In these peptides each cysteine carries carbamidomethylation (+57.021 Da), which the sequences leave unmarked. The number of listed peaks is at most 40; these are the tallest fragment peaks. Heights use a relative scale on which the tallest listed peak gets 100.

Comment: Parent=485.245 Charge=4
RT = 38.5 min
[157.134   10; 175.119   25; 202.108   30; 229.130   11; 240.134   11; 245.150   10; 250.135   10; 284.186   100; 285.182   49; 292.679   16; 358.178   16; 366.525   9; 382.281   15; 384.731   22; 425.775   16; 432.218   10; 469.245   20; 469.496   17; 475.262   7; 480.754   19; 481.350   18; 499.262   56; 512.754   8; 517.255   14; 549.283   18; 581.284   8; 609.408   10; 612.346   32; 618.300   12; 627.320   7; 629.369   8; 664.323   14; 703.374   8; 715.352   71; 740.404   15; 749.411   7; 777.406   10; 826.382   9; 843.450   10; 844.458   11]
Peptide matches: {"RAMSAFLHFSQSM[+15.9949]RPR": "90%"}
Modified residues: oxidation on M13; Molecular formula: C83H132N28O22S2; Intensity explained: 21%; Bond coverage: 5 of 15; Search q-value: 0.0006
What each peak is:
ion	m/z
y1	175.119
prec-CH4SO 4+	469.245
prec-CH4SO 4+ 13C	469.496
y8-CH4SO 2+	480.754
y8 2+	512.754
b5	517.255
y9-CH4SO 2+	549.283
y9 2+	581.284
b6	664.323
a7	749.411
b7	777.406
Probable second peptide in the scan: IRNDIQPWQER [z=3] - y3 432.218, b4 499.262, b5 612.346, y4 618.300, y5 715.352, b6 740.404

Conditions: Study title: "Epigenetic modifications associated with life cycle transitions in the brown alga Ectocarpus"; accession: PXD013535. In terms of species, the sample is from Ectocarpus siliculosus. Conditions of this sample: strain: Ec32; material: histones from isolated nuclei; extract: acid-extracted histones, SDS-PAGE gel band, protease digest. The digest was prepared with trypsin. Note that the data were acquired on Q Exactive HF-X with HCD fragmentation.